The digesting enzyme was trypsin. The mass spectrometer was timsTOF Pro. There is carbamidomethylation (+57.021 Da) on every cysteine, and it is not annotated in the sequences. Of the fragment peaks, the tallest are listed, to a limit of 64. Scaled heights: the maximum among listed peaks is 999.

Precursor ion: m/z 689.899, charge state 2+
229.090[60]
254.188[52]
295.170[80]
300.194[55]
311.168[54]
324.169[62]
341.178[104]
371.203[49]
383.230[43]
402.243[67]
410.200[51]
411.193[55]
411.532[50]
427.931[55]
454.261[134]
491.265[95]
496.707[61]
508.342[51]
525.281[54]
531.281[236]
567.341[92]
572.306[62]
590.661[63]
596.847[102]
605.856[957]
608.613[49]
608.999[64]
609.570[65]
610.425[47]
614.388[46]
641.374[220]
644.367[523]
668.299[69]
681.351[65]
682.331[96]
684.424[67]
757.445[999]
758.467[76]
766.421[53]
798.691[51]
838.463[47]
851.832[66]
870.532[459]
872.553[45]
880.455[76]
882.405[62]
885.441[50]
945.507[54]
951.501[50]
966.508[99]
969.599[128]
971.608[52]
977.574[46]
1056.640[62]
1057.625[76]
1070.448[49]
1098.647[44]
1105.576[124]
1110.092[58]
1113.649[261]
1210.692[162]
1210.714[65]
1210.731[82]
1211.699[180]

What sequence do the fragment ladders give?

Given a precursor m/z of 689.899 and a charge of 2+, the neutral mass equals 1377.783 Da.

The y ladder begins at 19.018 (water plus a proton) and is read from the C-terminus:
y(n) 402.243: +383.225 = a stretch of undetermined residues
y(n) 531.281: +129.038 = E
y(n) 644.367: +113.086 = L/I
y(n) 757.445: +113.078 = L/I
y(n) 870.532: +113.087 = L/I
y(n) 969.599: +99.067 = V
y(n) 1056.640: +87.041 = S
y(n) 1113.649: +57.009 = G
y(n) 1210.714: +97.065 = P
Whole peptide (MH+) minus the last y ion: 168.08 = possibly A + P

The steps fix <168.08>PGSVLLLE<383.225>, where a mass stands for residues that they leave open. Each L may be isoleucine.

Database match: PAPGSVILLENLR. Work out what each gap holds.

168.08: PA, 168.090 by calculation
383.225: NLR, 383.228 by calculation
Peptide mass: 1377.798 Da (calculated).

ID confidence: 99%
Assigned peaks:
402.243: y3
531.281: y4
644.367: y5
757.445: y6
870.532: y7
969.599: y8
1056.640: y9
1113.649: y10
1210.714: y11
605.856: y11^2
641.374: y12^2
410.200: b5
596.847: y11-H2O^2
341.178: int. PGSV
454.261: int. PGSVI
567.341: int. PGSVIL